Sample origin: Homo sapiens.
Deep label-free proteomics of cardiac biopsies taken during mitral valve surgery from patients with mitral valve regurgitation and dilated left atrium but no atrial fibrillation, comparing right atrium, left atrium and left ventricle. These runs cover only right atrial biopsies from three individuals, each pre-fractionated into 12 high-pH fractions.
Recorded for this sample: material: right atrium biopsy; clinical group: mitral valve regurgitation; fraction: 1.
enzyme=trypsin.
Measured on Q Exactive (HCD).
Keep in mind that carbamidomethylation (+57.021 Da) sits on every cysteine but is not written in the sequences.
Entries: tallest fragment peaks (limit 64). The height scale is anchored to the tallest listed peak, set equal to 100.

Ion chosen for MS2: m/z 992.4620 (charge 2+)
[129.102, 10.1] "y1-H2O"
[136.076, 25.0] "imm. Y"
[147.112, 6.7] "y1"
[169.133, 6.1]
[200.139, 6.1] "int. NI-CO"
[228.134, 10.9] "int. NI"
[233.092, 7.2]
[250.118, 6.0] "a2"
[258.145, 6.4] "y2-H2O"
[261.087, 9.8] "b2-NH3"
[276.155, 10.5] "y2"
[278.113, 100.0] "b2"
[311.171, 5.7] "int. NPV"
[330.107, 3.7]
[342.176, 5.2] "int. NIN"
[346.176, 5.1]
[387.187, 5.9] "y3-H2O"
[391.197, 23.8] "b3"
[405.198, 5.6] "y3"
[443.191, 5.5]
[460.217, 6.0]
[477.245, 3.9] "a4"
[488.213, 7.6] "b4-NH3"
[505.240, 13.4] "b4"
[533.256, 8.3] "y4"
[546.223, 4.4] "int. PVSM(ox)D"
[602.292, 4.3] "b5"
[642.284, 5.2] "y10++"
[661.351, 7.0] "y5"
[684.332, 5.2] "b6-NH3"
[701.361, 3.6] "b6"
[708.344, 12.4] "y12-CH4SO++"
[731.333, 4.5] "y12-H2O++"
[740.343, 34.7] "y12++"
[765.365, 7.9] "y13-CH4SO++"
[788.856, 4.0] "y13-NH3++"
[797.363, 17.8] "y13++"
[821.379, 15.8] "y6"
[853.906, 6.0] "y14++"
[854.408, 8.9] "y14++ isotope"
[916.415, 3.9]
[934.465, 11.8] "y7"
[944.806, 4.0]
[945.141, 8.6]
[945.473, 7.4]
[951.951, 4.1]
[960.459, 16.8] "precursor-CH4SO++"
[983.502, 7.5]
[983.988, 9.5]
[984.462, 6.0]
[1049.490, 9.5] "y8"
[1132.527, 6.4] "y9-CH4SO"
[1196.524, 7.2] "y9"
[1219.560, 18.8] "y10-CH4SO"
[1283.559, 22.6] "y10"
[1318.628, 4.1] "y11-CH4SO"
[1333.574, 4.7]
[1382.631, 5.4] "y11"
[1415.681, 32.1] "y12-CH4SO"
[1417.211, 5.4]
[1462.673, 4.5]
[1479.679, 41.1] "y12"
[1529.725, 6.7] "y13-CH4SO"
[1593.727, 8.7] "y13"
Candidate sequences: {"YNINPVSM(ox)DICKQEEK": "99%"}
Mods: oxidation on M8; Elemental formula: C83H134N22O30S2; Calculated mass: 1982.9078 Da; Precursor error: +0.8 ppm; Intensity explained: 86%; Bonds covered: 14 of 15; Protein: Alpha-aminoadipic semialdehyde synthase, mitochondrial (AASS, Q9UDR5); Observed mass: 1982.909 Da; Residues whose order the peaks leave open: Y1-N2